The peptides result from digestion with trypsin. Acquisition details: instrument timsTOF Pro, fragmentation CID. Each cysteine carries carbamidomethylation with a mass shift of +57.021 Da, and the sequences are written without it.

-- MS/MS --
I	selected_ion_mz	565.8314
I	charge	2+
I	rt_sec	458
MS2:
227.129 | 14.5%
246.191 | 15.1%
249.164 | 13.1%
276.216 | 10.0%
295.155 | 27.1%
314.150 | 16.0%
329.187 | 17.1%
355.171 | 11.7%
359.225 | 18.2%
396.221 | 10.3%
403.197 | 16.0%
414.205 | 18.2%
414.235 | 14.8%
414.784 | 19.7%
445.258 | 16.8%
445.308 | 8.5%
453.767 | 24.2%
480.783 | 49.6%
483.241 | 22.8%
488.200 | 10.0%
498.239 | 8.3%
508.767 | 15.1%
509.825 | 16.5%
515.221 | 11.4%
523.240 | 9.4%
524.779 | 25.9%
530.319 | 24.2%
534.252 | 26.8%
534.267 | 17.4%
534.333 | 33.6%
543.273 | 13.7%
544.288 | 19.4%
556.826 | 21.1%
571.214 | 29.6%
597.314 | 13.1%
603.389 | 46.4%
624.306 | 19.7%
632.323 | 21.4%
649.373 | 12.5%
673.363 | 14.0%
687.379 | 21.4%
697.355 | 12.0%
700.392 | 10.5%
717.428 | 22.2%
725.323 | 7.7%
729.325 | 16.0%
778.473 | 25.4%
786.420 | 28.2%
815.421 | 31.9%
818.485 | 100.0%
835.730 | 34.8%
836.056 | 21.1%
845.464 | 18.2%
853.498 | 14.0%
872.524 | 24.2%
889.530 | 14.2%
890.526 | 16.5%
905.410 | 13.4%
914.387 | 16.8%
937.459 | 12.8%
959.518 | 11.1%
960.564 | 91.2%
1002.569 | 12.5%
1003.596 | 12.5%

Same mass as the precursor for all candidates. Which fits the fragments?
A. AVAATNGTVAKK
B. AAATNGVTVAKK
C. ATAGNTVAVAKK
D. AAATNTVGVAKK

The answer is A, AVAATNGTVAKK.

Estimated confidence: very high
Ion assignments: 818.485 (y8); 960.564 (y10); 480.783 (y10(2+)); 603.389 (y6); 530.319 (y11(2+)); 717.428 (y7); 556.826 (prec-H2O(2+)); 359.225 (y7(2+)); 329.187 (internal GTVA); 445.258 (y9(2+)); 414.235 (b5); 889.530 (y9); 700.392 (y7-NH3); 396.221 (b5-H2O); 445.308 (y4)